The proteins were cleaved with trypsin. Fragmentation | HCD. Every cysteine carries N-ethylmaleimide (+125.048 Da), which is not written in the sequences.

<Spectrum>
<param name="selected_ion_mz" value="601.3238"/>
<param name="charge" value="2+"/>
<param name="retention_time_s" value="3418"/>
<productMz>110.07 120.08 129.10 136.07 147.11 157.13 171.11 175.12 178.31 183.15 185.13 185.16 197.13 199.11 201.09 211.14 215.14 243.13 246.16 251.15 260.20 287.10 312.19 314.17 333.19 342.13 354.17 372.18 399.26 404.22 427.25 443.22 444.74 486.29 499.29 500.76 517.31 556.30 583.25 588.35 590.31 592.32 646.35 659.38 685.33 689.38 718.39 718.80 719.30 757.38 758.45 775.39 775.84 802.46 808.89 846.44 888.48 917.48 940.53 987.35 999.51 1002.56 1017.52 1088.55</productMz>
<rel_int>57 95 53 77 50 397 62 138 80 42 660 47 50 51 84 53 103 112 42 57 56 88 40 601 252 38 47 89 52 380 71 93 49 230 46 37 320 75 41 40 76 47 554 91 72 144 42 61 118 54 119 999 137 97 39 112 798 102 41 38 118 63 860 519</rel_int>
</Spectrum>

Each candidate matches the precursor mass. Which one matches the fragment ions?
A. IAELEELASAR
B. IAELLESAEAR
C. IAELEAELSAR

Option: A; peptide: IAELEELASAR.

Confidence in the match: 99%
Peak assignments: 157.13: a2 | 175.12: y1 | 185.13: b2 | 201.09: int(AE) | 215.14: int(EL-CO) | 243.13: int(EL) | 246.16: y2 | 314.17: b3 | 333.19: y3 | 354.17: int(ELE-H2O) | 372.18: int(ELE) | 399.26: a4 | 404.22: y4 | 427.25: b4 | 444.74: y8^2+ | 499.29: y5-H2O | 500.76: y9-NH3^2+ | 517.31: y5 | 556.30: b5 | 592.32: precursor-H2O^2+ | 646.35: y6 | 685.33: b6 | 757.38: y7-H2O | 775.39: y7 | 888.48: y8 | 999.51: y9-H2O | 1017.52: y9 | 1088.55: y10